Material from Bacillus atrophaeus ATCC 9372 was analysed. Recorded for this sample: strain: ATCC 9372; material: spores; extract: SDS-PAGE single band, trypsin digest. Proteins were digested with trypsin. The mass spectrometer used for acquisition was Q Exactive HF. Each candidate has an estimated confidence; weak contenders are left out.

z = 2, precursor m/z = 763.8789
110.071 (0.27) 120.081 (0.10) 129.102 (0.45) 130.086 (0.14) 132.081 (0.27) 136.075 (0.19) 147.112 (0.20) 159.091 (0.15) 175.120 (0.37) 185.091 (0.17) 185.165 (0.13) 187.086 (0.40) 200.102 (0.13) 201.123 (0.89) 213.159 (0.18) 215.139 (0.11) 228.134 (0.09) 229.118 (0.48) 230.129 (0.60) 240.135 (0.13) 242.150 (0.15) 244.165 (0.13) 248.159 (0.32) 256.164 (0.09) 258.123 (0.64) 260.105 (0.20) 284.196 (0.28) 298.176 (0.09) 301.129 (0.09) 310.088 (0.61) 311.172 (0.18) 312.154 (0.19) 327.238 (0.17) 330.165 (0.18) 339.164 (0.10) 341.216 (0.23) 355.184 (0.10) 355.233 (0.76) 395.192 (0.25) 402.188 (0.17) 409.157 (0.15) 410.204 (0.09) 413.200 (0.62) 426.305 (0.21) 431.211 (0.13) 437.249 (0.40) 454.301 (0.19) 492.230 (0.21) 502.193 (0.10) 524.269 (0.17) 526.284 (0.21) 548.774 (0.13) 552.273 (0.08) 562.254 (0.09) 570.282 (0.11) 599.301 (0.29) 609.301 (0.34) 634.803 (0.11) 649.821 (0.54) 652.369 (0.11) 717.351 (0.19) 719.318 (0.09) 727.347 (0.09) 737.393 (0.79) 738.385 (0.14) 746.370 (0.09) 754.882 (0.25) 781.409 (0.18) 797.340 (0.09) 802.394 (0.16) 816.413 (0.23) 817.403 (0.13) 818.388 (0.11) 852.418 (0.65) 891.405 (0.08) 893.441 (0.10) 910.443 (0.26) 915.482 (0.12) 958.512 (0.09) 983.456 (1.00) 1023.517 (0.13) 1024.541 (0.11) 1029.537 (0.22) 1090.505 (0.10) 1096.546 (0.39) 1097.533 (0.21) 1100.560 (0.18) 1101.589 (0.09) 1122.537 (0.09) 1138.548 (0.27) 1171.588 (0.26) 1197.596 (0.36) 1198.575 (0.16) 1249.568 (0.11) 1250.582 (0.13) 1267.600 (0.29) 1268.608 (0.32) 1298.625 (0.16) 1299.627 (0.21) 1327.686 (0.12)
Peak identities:
mz,ion
175.12,y1 +R
437.25,y3 +VY
552.27,y4 +D
609.30,y5 +G
737.39,y6 +K
852.42,y7 +D
983.46,y8 +M
492.23,y8++
1096.55,y9 +L
548.77,y9++
1197.60,y10 +T
599.30,y10++
1298.63,y11 +T
649.82,y11++
229.12,b2 +DI
330.17,b3 +T
431.21,b4 +T
1090.51,b10
312.15,b3-H2O
413.20,b4-H2O
526.28,b5-H2O
201.12,a2
754.88,precursor-H2O++
136.08,immonium Y
1299.63,y11 13C
Matches:
- DITTLMDKGDVYR | 0.99
Theoretical neutral mass: 1525.7446 Da | Explained intensity: 39% | Bonds covered: 10 of 12 | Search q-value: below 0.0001 | Taxon: Bacillus atrophaeus | Observed mass: 1525.743 Da | Stretches of unproven order: D1-I2, V11-Y12